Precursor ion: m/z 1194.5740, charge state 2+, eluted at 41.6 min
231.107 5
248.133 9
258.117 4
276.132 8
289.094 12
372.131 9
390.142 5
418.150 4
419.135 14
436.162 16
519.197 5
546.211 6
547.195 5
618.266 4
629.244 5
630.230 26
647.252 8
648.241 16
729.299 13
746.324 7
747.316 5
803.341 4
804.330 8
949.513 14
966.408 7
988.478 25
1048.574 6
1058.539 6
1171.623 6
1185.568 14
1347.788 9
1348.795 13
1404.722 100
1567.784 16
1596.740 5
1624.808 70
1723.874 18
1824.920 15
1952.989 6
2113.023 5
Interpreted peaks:
ion	m/z
b2	276.132
int(C(cam)Q)	289.094
int(C(cam)QT-H2O)	372.131
int(C(cam)QT)	390.142
b3-H2O	418.150
b3-NH3	419.135
b3	436.162
b4-H2O	546.211
b4-NH3	547.195
b5-H2O	647.252
b5-NH3	648.241
b6-H2O	746.324
b7-H2O	803.341
b7-NH3	804.330
y9	949.513
b8-H2O	966.408
y10	1048.574
p-H2O++	1185.568
y13	1404.722
y14	1567.784
y15	1624.808
y16	1723.874
y17	1824.920
y18	1952.989
y19	2113.023
Putative peptide: QFC(cam)QTVGYPC(cam)VVRPSYVLSGA, probability 90%
Elemental formula: C106H162N28O31S2
Theoretical neutral mass: 2387.1402 Da
Error: -2.8 ppm
Matched intensity: 74%
Bond coverage: 9 of 20
From protein: Multifunctional protein CAD (CAD, P27708)
Residues: 1076-1096
Species: Homo sapiens

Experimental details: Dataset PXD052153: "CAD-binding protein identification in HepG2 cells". Taxonomy: Homo sapiens. Recorded for this sample: strain: HepG2; material: cell lysate; genotype: stable expression of FLAG-tagged CAD; treatment: pull-down with bait FLAG-CAD; extract: anti-FLAG M2 affinity purification, on-bead tryptic digest. Protease used: trypsin. Instrument and fragmentation method: Q Exactive, HCD.